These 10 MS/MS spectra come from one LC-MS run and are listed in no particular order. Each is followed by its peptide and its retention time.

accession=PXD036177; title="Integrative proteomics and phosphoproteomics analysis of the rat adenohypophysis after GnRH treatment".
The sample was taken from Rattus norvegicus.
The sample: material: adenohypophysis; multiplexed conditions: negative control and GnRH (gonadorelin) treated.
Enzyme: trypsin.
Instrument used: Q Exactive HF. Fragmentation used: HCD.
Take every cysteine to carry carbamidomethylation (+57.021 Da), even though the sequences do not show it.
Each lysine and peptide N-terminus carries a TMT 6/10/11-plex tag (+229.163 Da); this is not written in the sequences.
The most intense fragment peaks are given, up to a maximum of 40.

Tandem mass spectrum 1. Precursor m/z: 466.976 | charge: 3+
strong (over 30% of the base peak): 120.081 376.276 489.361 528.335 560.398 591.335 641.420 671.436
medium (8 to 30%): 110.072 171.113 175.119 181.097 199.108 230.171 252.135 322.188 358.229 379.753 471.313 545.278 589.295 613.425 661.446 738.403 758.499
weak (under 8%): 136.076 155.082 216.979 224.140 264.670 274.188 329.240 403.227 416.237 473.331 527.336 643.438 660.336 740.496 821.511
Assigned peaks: internal LG = 171.113, internal PT-H2O = 181.097, internal PT = 199.108, cleaved tag = 230.171, b1 = 358.229, y1 = 376.276, y5++ = 379.753, b2 = 471.313, y2 = 489.361, b3 = 528.335, y3 = 560.398, a4 = 613.425, b4 = 641.420, y4-H2O = 643.438, y4 = 661.446, y5 = 758.499, b6-H2O = 821.511
Proposed sequence: QLGLPTALK (99%)
RT: 45.0 min

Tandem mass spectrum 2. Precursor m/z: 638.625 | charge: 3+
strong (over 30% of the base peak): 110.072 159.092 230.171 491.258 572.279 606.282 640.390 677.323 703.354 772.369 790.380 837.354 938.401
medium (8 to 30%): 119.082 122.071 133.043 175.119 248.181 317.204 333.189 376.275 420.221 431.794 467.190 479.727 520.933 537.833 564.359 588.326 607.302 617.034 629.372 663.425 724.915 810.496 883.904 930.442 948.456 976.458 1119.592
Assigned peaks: immonium C(cam) = 133.043, immonium W = 159.092, y1 = 175.119, cleaved tag = 230.171, b1 = 317.204, y3 = 333.189, y4 = 420.221, y5 = 491.258, b4 = 588.326, y6 = 606.282, y7 = 677.323, b5 = 703.354, b6-H2O = 772.369, b6 = 790.380, y8 = 837.354, y9 = 938.401, b7 = 976.458
Proposed sequence: SPSSDSWTCADASTGR (99%)
RT: 22.9 min

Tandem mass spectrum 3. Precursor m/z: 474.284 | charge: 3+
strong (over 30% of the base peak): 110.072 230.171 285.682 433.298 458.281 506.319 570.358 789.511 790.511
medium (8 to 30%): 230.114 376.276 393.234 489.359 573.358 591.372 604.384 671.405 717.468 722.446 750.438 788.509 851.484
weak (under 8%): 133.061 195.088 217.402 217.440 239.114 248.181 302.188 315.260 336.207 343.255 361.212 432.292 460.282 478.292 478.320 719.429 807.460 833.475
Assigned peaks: immonium H = 110.072, internal HG = 195.088, cleaved tag = 230.171, internal TH = 239.114, y3++ = 285.682, y4++ = 336.207, y1 = 376.276, b1 = 393.234, y2 = 433.298, a2 = 478.320, b2 = 506.319, y3 = 570.358, y4 = 671.405, a4 = 722.446, b4 = 750.438, b5-H2O = 833.475, b5 = 851.484
Proposed sequence: YIPFTHGK (99%)
RT: 32.9 min

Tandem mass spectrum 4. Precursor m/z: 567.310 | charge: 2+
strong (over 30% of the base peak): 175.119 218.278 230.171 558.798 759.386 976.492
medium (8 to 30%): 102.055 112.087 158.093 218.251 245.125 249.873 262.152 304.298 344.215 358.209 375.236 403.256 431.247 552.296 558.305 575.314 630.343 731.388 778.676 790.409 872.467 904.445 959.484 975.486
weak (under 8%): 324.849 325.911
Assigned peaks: immonium E = 102.055, immonium R-NH3 = 112.087, y1-NH3 = 158.093, y1 = 175.119, cleaved tag = 230.171, y2-NH3 = 245.125, y2 = 262.152, b1 = 344.215, y3-NH3 = 358.209, y3 = 375.236, a2 = 403.256, b2 = 431.247, parent-H2O++ = 558.305, parent-NH3++ = 558.798, y5 = 575.314, b4 = 630.343, a5 = 731.388, b5 = 759.386, y7 = 790.409, b6 = 872.467
Proposed sequence: NSQAEISR (99%)
RT: 10.0 min

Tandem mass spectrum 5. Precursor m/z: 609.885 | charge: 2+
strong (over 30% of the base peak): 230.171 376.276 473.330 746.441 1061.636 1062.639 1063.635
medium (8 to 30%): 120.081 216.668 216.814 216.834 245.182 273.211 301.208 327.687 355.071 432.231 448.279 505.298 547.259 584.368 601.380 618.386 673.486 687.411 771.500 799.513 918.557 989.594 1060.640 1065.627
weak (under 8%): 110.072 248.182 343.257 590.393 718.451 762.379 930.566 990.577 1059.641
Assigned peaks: immonium F = 120.081, cleaved tag = 230.171, a1 = 273.211, b1 = 301.208, y1 = 376.276, b2 = 448.279, y2 = 473.330, b3 = 505.298, y3-NH3 = 584.368, y3 = 601.380, b4 = 618.386, a5 = 718.451, b5 = 746.441, y5 = 771.500, y6 = 918.557
Proposed sequence: AFGLQPK (99%)
RT: 34.7 min

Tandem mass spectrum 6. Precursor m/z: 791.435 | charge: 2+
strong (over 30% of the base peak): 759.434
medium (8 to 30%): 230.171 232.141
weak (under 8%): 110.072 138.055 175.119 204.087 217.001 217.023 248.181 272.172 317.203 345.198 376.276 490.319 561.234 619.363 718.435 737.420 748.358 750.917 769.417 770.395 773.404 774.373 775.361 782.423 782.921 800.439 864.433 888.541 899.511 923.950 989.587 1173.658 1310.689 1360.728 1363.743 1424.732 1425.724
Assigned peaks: cleaved tag = 230.171, a1 = 317.203, b1 = 345.198, y1 = 376.276, y2 = 490.319, y3 = 619.363, y4 = 718.435, parent-CH4SO++ = 759.434, parent-H2O++ = 782.423, parent-NH3++ = 782.921, b6-CH4SO = 800.439, b6 = 864.433, y6 = 888.541, b7-CH4SO = 899.511, y7 = 989.587
Proposed sequence: DM[+15.9949]TTGIVENK (99%)
RT: 24.5 min

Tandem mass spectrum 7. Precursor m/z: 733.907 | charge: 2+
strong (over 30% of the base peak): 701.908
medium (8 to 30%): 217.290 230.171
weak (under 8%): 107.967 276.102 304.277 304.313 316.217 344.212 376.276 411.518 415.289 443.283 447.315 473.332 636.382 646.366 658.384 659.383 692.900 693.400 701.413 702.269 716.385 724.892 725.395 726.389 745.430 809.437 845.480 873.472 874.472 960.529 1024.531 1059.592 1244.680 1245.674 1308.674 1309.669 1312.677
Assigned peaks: cleaved tag = 230.171, a1 = 316.217, b1 = 344.212, y1 = 376.276, a2 = 415.289, b2 = 443.283, y2 = 447.315, b4 = 658.384, parent-CH4SO++ = 701.908, parent-H2O++ = 724.892, parent-NH3++ = 725.395, y5 = 809.437, b6 = 873.472, b6 13C = 874.472, y7-CH4SO = 960.529, y7 = 1024.531
Proposed sequence: NVSQSQM[+15.9949]AK (99%)
RT: 13.1 min

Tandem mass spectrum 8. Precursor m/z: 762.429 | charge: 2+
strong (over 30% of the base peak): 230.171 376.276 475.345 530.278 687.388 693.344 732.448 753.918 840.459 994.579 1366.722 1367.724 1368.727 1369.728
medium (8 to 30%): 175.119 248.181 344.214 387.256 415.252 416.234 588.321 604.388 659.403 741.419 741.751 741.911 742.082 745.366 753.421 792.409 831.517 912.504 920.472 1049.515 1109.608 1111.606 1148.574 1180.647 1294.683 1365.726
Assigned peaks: cleaved tag = 230.171, b1 = 344.214, y1 = 376.276, a2 = 387.256, b2 = 415.252, y2 = 475.345, b3 = 530.278, y3 = 604.388, b4 = 693.344, y4 = 732.448, parent-H2O++ = 753.421, parent-NH3++ = 753.918, b5 = 792.409, y5 = 831.517, b6 = 920.472, y6 = 994.579, b7 = 1049.515, y7 = 1109.608, b8 = 1148.574, y8 = 1180.647
Proposed sequence: NADYVQEVK (99%)
RT: 27.7 min

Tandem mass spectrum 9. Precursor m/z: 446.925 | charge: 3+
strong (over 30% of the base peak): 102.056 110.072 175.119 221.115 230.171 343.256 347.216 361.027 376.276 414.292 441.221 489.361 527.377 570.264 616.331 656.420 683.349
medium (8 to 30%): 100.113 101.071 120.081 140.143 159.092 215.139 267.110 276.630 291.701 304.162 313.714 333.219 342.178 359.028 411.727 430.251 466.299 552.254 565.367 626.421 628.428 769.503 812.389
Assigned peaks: immonium E = 102.056, immonium H = 110.072, y1 = 175.119, y3++ = 221.115, cleaved tag = 230.171, internal EH = 267.110, y4-H2O++ = 276.630, y2 = 304.162, y5++ = 342.178, b1 = 343.256, b2 = 414.292, y3 = 441.221, b3 = 527.377, y4-H2O = 552.254, y4 = 570.264, a4 = 628.428, b4 = 656.420, y5 = 683.349, b5 = 769.503, y6 = 812.389
Proposed sequence: LALELEHER (99%)
RT: 31.7 min

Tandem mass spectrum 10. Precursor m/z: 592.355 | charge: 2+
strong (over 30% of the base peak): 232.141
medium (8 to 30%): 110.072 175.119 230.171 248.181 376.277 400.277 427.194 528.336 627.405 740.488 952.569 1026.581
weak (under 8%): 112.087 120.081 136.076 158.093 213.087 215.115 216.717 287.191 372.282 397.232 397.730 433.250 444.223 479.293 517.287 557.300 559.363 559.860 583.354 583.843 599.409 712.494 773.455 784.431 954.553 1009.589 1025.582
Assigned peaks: immonium R-NH3 = 112.087, y1-NH3 = 158.093, y1 = 175.119, internal PD = 213.087, y2-NH3 = 215.115, cleaved tag = 230.171, y2 = 232.141, b1 = 287.191, a2 = 372.282, b2 = 400.277, y4-NH3 = 427.194, y4 = 444.223, b3 = 528.336, y5 = 557.300, parent-H2O++ = 583.354, parent-NH3++ = 583.843, a4 = 599.409, b4 = 627.405, a5 = 712.494, b5 = 740.488, y7 = 784.431, b7 = 952.569, b8 = 1009.589
Proposed sequence: GIQVLPDGR (99%)
RT: 32.0 min